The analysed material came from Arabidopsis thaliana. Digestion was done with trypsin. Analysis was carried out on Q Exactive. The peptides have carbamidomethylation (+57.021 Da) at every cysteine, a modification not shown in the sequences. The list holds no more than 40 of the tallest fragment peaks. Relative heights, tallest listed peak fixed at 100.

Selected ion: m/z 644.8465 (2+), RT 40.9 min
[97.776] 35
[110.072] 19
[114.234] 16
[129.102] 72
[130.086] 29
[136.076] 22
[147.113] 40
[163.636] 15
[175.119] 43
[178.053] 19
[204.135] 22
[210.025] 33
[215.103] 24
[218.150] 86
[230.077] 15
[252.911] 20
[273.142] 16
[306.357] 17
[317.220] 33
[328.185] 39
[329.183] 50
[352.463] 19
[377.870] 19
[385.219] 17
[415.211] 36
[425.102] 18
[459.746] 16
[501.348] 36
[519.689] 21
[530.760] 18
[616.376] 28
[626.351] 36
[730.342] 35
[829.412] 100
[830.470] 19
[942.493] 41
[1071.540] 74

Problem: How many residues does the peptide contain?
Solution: It contains 12 residues.

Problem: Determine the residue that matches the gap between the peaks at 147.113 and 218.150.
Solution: They sit 71.037 apart, and that matches alanine (A) (residue mass 71.037).

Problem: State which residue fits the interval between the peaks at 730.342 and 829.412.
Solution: The spacing comes out at 99.070. That corresponds to valine (V), residue mass 99.068.

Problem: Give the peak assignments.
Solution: 147.113 (y1 +K), 218.150 (y2 +A), 385.219 (b3 +RLD), 730.342 (b7), 829.412 (b8 +V), 415.211 (b8 2+), 942.493 (b9 +I), 1071.540 (b10 +E), 129.102 (y1-H2O), 130.086 (y1-NH3), 329.183 (y3-H2O)

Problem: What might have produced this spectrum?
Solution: RLDSSGNVIEAK
Confidence in the match: confident

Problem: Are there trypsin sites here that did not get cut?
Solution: Number missed: 1, directly after R1.